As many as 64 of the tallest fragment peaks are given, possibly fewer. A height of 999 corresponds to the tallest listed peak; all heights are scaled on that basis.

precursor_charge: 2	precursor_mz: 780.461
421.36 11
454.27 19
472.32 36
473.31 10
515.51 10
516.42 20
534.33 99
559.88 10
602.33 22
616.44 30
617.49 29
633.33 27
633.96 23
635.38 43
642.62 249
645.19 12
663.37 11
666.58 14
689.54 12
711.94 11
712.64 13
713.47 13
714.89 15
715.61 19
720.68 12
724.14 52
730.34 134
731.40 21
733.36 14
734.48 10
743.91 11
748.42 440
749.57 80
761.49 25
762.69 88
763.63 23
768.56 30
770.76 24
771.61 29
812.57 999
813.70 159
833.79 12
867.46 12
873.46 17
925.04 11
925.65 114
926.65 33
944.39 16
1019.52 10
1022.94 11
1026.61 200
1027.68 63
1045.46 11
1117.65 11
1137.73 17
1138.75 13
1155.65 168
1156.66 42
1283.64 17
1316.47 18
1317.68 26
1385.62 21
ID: LYKETIPVTQLVR (0.99)
Elemental formula: C72H122N18O20; Cleavages seen: 6 of 12; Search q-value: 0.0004; Stretches of unproven order: K3-E4, P7-V8, T9-R13
Explained peaks: 534.33 [b4] | 616.44 [y5] | 635.38 [b5] | 642.62 [y11^2] | 724.14 [y12^2] | 730.34 [b6-18] | 748.42 [b6] | 749.57 [b6 13C] | 771.61 [parent-18^2] | 812.57 [y7] | 813.70 [y7 13C] | 925.65 [y8] | 1026.61 [y9] | 1155.65 [y10 or b10-18]

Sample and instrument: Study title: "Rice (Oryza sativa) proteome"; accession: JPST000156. Sample: Oryza sativa. Conditions of this sample: material: undifferentiated cultured cells; extract: tryptic digest. Digestion protease: trypsin. Data acquired on LTQ Orbitrap. MS2 resolution: low (0.5 m/z tolerance).